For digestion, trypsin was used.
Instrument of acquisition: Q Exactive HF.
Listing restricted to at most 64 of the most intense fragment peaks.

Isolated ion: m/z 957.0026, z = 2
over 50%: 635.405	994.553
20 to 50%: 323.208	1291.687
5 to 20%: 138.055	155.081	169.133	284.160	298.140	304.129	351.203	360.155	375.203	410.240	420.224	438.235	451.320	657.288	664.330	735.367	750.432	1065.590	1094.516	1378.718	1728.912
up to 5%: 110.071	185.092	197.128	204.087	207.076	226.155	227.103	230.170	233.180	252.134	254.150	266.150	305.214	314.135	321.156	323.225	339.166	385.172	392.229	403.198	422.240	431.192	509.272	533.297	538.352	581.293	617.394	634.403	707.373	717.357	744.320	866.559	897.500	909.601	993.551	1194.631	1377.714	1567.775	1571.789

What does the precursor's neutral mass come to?
Mass (neutral) 1911.991 Da, computed as (m/z − 1.00728) × 2.

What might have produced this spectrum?
* (ac)-AAPGPVSPEAPFDPSK(tmtpro) - 95%

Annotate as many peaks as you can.
451.320 (y1 +K(tmtpro)), 538.352 (y2 +S), 635.405 (y3 +P), 750.432 (y4 +D), 897.500 (y5 +F), 994.553 (y6 +P), 1065.590 (y7 +A), 1194.631 (y8 +E), 1291.687 (y9 +P), 1378.718 (y10 +S), 1728.912 (y14), 185.092 (b2 +(ac)-AA), 339.166 (b4 +PG), 617.394 (y3-H2O), 321.156 (b4-H2O), 254.150 (a3), 155.081 (int PG), 169.133 (int PV-CO), 197.128 (int PV), 227.103 (int PE), 252.134 (int PGP), 266.150 (int PVS-H2O), 284.160 (int PVS), 298.140 (int PEA), 314.135 (int SPE), 351.203 (int PGPV), 360.155 (int PFD), 385.172 (int SPEA), 431.192 (int APFD), 438.235 (int PGPVS), 581.293 (int PVSPEA), 657.288 (int PEAPFD), 305.214 (whole tag)

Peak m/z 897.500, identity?
It is y5 at m/z 897.500: the last 5 residues (FDPSK), charge 1+.

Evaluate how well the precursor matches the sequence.
The theoretical m/z is 957.0024, which gives an error of +0.2 ppm.